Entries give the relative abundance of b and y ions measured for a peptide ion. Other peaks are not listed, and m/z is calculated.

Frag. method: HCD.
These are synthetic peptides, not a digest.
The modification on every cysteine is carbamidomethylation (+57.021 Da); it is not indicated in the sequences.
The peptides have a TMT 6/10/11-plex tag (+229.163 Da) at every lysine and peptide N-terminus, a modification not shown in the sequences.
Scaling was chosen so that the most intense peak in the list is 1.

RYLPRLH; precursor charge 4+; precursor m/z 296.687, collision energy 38
156.077;1.00 [y(1)+] 193.639;0.77 [b(1)++] 269.161;0.16 [y(2)+] 275.171;0.38 [b(2)++]
305.862;0.14 [b(5)+++] 331.713;0.26 [b(3)++] 380.239;0.08 [b(4)++] 386.271;0.18 [b(1)+]
425.262;0.10 [y(3)+] 522.315;0.35 [y(4)+] 549.335;0.04 [b(2)+] 635.399;0.04 [y(5)+]
662.419;0.03 [b(3)+] 759.471;0.02 [b(4)+]

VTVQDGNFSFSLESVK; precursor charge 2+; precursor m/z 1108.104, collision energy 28
329.239;0.46 [b(1)+] 376.276;0.65 [y(1)+] 430.286;0.26 [b(2)+] 475.344;0.15 [y(2)+]
529.355;0.39 [b(3)+] 562.376;0.48 [y(3)+] 657.413;0.31 [b(4)+] 691.419;0.22 [y(4)+]
772.440;1.00 [b(5)+] 804.503;0.11 [y(5)+] 829.462;0.07 [b(6)+] 891.535;0.24 [y(6)+]
943.505;0.15 [b(7)+] 1038.603;0.15 [y(7)+] 1090.573;0.22 [b(8)+] 1125.635;0.19 [y(8)+]
1177.605;0.07 [b(9)+] 1272.704;0.13 [y(9)+] 1324.673;0.13 [b(10)+] 1443.768;0.63 [y(11)+]
1558.795;0.13 [y(12)+] 1653.832;0.07 [b(13)+] 1686.854;0.07 [y(13)+] 1886.970;0.09 [y(15)+]

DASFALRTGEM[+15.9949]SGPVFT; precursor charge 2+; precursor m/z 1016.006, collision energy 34
120.066;0.02 [y(1)+] 267.134;0.32 [y(2)+] 345.197;1.00 [b(1)+] 416.234;0.31 [b(2)+]
463.255;0.11 [y(4)+] 503.266;0.29 [b(3)+] 520.277;0.04 [y(5)+] 546.306;0.03 [b(8)++]
574.817;0.06 [b(9)++] 607.309;0.01 [y(6)+] 639.338;0.38 [b(10)++] 650.335;0.21 [b(4)+]
712.856;0.03 [b(11)++] 721.372;0.32 [b(5)+] 756.372;0.04 [b(12)++] 784.882;0.16 [b(13)++]
833.409;0.11 [b(14)++] 834.456;0.22 [b(6)+] 882.943;0.21 [b(15)++] 956.477;0.12 [b(16)++]
990.557;0.04 [b(7)+] 1091.605;0.01 [b(8)+] 1148.626;0.01 [b(9)+] 1277.669;0.06 [b(10)+]
1381.678;0.01 [y(13)+] 1528.746;0.01 [y(14)+] 1568.758;0.02 [b(13)+] 1686.816;0.01 [y(16)+]

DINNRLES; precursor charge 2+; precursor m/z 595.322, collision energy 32
106.050;0.02 [y(1)+] 235.092;0.04 [y(2)+] 345.197;0.33 [b(1)+] 421.738;0.47 [b(5)++]
458.281;0.16 [b(2)+] 478.280;0.12 [b(6)++] 542.801;1.00 [b(7)++] 572.324;0.22 [b(3)+]
618.321;0.05 [y(5)+] 686.367;0.08 [b(4)+] 732.363;0.08 [y(6)+] 845.448;0.30 [y(7)+]

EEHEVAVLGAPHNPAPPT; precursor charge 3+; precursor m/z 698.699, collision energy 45
217.118;0.73 [y(2)+] 313.161;0.56 [b(3)++] 314.171;0.53 [y(3)+] 359.213;0.12 [b(1)+]
377.682;1.00 [b(4)++] 427.216;0.48 [b(5)++] 462.735;0.67 [b(6)++] 488.255;0.41 [b(2)+]
512.269;0.11 [b(7)++] 568.811;0.02 [b(8)++] 597.322;0.14 [b(9)++] 625.314;0.26 [b(3)+]
754.357;0.22 [b(4)+] 853.425;0.09 [b(5)+] 924.462;0.12 [b(6)+] 1023.531;0.05 [b(7)+]
1136.615;0.01 [b(8)+] 1193.636;0.03 [b(9)+] 1264.673;0.02 [b(10)+]

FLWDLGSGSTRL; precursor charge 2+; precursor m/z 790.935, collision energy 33
377.239;0.05 [b(1)+] 490.323;0.04 [b(2)+] 676.402;0.01 [b(3)+] 677.358;0.02 [y(7)+]
725.388;0.03 [b(11)++] 790.442;0.14 [y(8)+] 791.429;1.00 [b(4)+] 905.469;0.01 [y(9)+]
1091.548;0.02 [y(10)+] 1204.632;0.01 [y(11)+]

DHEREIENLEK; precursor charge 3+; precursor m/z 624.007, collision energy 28
306.153;0.04 [b(3)++] 345.197;0.82 [b(1)+] 376.276;0.86 [y(1)+] 384.204;0.21 [b(4)++]
448.725;0.21 [b(5)++] 482.256;0.25 [b(2)+] 505.318;0.64 [y(2)+] 569.788;0.36 [b(7)++]
611.299;0.21 [b(3)+] 618.402;0.14 [y(3)+] 626.810;0.39 [b(8)++] 630.361;0.29 [y(8)++]
683.352;0.21 [b(9)++] 694.883;0.11 [y(9)++] 732.445;0.43 [y(4)+] 747.873;0.25 [b(10)++]
763.412;1.00 [y(10)++] 861.488;0.29 [y(5)+] 896.442;0.04 [b(5)+] 974.572;0.14 [y(6)+]
1103.615;0.14 [y(7)+] 1252.612;0.07 [b(8)+] 1494.739;0.07 [b(10)+]